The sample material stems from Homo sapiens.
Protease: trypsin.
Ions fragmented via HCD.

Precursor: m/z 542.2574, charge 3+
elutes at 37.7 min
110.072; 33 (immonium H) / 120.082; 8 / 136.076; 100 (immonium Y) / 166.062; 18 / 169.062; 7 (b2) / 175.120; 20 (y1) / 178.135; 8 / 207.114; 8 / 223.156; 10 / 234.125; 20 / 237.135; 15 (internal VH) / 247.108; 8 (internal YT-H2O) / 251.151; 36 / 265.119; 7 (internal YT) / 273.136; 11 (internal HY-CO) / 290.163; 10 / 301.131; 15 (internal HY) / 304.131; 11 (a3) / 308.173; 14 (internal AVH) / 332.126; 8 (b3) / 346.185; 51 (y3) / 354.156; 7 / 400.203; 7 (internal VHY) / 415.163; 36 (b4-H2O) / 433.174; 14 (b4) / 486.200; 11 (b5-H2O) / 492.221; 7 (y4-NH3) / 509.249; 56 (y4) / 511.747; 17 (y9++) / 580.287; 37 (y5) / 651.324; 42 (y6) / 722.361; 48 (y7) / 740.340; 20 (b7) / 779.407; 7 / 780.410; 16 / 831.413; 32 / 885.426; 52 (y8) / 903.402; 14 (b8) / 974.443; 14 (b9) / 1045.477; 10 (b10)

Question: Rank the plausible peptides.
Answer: [Gln->pyro-Glu]-QGYTAVHYAAAYGNR
Chance of being right: 0.99
Next best: none in contention

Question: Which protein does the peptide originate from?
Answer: Serine/threonine-protein phosphatase 6 regulatory ankyrin repeat subunit C (ANKRD52, Q8NB46), residues 549 to 563.

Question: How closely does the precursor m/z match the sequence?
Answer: We calculate m/z 542.2549, so the error is +4.5 ppm.

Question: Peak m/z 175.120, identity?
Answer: The signal at m/z 175.120 is annotated y1: the last residue (R), charge 1+.

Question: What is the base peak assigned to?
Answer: m/z 136.076 is identified as immonium Y, representing the immonium ion of tyrosine.